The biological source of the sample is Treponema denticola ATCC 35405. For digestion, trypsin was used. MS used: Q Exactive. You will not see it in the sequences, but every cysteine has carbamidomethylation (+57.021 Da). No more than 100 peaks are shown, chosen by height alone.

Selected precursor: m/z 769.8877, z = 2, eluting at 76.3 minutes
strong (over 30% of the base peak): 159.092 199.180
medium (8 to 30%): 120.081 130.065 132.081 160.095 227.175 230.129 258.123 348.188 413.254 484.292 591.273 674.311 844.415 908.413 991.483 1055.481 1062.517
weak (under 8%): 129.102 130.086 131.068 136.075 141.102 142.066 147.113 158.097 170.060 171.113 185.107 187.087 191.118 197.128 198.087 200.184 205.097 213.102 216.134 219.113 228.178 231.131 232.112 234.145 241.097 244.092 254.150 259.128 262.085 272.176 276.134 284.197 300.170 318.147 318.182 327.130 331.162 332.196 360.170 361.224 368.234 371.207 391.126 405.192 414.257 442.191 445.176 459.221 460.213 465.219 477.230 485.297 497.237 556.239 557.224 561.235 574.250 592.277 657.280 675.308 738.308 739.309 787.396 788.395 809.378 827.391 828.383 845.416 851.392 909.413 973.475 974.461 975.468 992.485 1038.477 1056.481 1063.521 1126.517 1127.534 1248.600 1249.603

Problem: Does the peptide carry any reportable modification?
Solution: Yes, modified as follows: oxidation on M8.

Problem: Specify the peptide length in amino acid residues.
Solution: Peptide length = 13 residues.

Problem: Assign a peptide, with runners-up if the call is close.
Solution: LIWAFGLM(ox)NENSK, 0.99

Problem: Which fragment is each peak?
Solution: F immonium = 120.081; y1-H2O = 129.102; y1-NH3 = 130.086; y1 = 147.113; W immonium = 159.092; W immonium M+1 = 160.095; int GL = 171.113; int AF-CO = 191.118; a2 = 199.180; a2 M+1 = 200.184; int FG = 205.097; y2-H2O = 216.134; int AF = 219.113; b2 = 227.175; b2 M+1 = 228.178; int WA-CO = 230.129; int WA-CO M+1 = 231.131; y2 = 234.145; int NE = 244.092; int WA = 258.123; int WA M+1 = 259.128; int M(ox)N = 262.085; int IW-CO = 272.176; int AFG = 276.134; int IW = 300.170; int GLM(ox) = 318.147; int FGL = 318.182; y3-NH3 = 331.162; y3 = 348.188; int IWA = 371.207; int M(ox)NE = 391.126; int WAF = 405.192; b3 = 413.254; b3 M+1 = 414.257; y4-H2O = 459.221; int FGLM(ox) = 465.219; y4 = 477.230; b4 = 484.292; b4 M+1 = 485.297; y5-NH3 = 574.250; y5 = 591.273; y5 M+1 = 592.277; y6-CH4SO = 674.311; y6 = 738.308; y6 M+1 = 739.309; y7-CH4SO = 787.396; y7-CH4SO M+1 = 788.395; y8-CH4SO = 844.415; y8-CH4SO M+1 = 845.416; y7 = 851.392; y8 = 908.413; y8 M+1 = 909.413; y9-CH4SO = 991.483; y9-CH4SO M+1 = 992.485; y9 = 1055.481; y9 M+1 = 1056.481; y10-CH4SO = 1062.517; y10-CH4SO M+1 = 1063.521; y10 = 1126.517; y11-CH4SO = 1248.600; y11-CH4SO M+1 = 1249.603

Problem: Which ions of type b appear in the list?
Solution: b2, b3 and b4.

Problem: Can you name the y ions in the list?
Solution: y1, y2, y3, y4, y5, y6, y7, y8, y9 and y10.

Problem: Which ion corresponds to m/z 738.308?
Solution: The annotation at m/z 738.308 is y6, which stands for the last 6 residues (MNENSK), charge 1+.

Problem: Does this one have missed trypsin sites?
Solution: Missed sites: 0.